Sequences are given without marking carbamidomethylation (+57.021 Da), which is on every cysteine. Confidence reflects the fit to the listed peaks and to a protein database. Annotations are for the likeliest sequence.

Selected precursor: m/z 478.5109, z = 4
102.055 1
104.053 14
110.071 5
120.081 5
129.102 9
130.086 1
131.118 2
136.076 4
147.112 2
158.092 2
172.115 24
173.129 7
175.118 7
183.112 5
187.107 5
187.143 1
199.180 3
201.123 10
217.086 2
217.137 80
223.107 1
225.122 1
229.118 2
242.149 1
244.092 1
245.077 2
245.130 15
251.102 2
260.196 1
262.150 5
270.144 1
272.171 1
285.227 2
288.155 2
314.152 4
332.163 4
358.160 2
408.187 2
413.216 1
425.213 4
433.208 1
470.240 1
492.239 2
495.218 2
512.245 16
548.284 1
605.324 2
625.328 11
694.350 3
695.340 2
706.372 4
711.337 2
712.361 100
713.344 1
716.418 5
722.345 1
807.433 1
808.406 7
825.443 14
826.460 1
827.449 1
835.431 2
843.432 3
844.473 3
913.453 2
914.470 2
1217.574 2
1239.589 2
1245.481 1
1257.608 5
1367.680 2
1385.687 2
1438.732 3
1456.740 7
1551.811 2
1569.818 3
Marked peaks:
175.118 → y1
262.150 → y2
492.239 → y4
605.324 → y5
706.372 → y6
843.432 → y7
914.470 → y8
1257.608 → y11
1385.687 → y12
1456.740 → y13
1569.818 → y14
229.118 → b2
825.443 → b15(2+)
158.092 → y1-NH3
413.216 → y7-H2O(2+)
1239.589 → y11-H2O
1367.680 → y12-H2O
1438.732 → y13-H2O
1551.811 → y14-H2O
102.055 → a1
201.123 → a2
110.071 → immonium H
Rank 1: EVIIAKDEVAHTLTESR
P(correct): 0.99
Mods: none; Formula: C82H139N23O29; Calculated monoisotopic mass: 1910.0109 Da; Matched intensity: 18%; Bond coverage: 12 of 16; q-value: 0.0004; Observed mass: 1910.014 Da
Likely interfering peptide: MISLSYSR/2 at m/z 478.75, with b2 245.130, b3 332.163, y3 425.213, y4 512.245, y5 625.328, b6 695.340, y6 712.361

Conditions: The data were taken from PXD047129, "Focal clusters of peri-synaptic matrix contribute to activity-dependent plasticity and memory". Sample species: Mus musculus. The protease used was trypsin. Acquisition instrument: Q Exactive HF.